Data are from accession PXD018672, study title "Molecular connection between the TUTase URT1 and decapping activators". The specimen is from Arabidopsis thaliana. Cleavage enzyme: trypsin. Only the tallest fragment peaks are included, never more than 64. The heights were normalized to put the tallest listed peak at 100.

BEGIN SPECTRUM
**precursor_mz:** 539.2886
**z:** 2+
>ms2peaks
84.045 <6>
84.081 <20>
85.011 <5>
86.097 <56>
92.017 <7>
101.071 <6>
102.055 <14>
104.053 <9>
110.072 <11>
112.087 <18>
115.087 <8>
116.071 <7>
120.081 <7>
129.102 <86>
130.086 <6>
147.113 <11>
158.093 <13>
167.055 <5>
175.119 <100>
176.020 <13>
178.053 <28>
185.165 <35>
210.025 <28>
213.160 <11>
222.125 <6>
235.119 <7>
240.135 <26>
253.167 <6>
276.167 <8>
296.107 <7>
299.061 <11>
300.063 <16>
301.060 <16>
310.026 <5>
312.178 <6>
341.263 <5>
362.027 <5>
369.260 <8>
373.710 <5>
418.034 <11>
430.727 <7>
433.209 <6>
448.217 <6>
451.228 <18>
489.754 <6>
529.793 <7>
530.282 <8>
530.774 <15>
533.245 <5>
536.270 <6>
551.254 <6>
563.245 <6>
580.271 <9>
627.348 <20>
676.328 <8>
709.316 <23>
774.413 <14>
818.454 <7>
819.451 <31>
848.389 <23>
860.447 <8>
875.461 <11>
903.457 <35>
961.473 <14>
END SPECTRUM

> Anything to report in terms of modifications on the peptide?
No reportable modification.

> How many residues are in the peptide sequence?
It has 8 residues.

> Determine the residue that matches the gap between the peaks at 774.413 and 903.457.
The separation is 129.044, consistent with glutamate (E) at residue mass 129.043.

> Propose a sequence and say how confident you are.
VLREEFER (very high)

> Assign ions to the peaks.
{"imm E-18": 84.045, "imm L/I": 86.097, "imm E": 102.055, "imm R-17": 112.087, "imm F": 120.081, "y1-17": 158.093, "y1": 175.119, "a2": 185.165, "b2": 213.160, "a3": 341.263, "b3": 369.260, "y6^2": 433.209, "y3": 451.228, "y7^2": 489.754, "precursor-18^2": 530.282, "precursor-17^2": 530.774, "y4-17": 563.245, "y4": 580.271, "b5": 627.348, "y5": 709.316, "b6": 774.413, "y6-17": 848.389, "a7": 875.461, "b7": 903.457, "y7-17": 961.473}